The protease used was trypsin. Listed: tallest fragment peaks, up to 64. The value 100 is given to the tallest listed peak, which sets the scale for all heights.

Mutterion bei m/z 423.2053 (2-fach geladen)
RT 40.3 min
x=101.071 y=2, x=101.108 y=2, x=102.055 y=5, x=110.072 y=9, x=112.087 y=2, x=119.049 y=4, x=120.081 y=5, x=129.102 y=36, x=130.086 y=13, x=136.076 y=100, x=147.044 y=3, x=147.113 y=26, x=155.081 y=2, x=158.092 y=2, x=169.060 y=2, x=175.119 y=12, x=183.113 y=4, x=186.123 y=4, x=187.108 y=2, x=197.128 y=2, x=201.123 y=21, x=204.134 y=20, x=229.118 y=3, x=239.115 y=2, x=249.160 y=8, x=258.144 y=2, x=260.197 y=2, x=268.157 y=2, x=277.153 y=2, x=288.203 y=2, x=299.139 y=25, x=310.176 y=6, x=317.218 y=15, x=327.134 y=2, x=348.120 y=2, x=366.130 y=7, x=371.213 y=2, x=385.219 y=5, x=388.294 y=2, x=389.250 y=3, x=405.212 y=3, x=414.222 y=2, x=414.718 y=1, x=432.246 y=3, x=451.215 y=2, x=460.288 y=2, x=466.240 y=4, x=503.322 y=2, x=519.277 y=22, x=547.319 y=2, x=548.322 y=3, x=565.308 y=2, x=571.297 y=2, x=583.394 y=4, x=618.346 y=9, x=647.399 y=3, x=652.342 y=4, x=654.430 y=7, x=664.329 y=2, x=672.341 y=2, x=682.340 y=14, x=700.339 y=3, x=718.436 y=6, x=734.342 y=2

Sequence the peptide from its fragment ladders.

The precursor sits at m/z 423.2053 with charge 2+, so the neutral mass is 844.396 Da.

Here is the y series, read from the C-terminus and starting from water plus a proton (19.018):
y1 147.113: +128.095 = K
y2 204.134: +57.021 = G
y3 317.218: +113.084 = L/I
y4 432.246: +115.028 = D
y5 519.277: +87.031 = S
y6 682.340: +163.063 = Y
From the last y ion up to MH+: 163.06 = Y

The peptide comes out as YYSDIGK, calculated mass 844.397 Da. Note that the steps do not separate L from I.

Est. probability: 99%
Fragment assignments: 101.108 immonium K, 129.102 y1-18, 130.086 y1-17, 136.076 immonium Y, 147.113 y1, 186.123 y2-18, 187.108 y2-17, 201.123 internal DI-28, 204.134 y2, 229.118 internal DI, 299.139 a2, 317.218 y3, 327.134 b2, 348.120 internal YSD-18, 366.130 internal YSD, 432.246 y4, 519.277 y5, 664.329 y6-18, 682.340 y6